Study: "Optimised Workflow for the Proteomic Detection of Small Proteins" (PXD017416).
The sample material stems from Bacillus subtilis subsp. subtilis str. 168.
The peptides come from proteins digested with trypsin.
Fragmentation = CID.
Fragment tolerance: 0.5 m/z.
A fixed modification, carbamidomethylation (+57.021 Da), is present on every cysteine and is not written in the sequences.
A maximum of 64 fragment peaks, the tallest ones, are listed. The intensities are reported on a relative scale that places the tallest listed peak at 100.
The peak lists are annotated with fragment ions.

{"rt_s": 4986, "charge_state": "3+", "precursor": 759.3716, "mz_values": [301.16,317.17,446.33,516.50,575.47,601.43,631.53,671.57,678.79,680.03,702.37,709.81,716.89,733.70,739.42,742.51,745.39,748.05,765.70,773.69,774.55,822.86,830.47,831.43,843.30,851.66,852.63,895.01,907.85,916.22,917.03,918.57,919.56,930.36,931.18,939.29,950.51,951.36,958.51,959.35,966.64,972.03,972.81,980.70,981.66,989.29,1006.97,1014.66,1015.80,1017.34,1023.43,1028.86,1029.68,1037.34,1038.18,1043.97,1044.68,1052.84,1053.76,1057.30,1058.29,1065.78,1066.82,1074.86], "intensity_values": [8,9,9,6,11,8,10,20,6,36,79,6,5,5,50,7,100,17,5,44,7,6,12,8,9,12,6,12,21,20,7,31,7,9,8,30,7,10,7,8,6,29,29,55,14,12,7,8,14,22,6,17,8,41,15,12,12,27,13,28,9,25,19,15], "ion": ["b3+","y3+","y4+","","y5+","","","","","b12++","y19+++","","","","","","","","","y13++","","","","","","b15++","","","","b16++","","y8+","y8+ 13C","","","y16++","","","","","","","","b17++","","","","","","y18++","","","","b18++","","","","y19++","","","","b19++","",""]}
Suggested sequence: [+43.0058]-EAGVSEDTRVRDLTEEELGK (0.80); something else (0.20)
Neutral mass: 2275.093 Da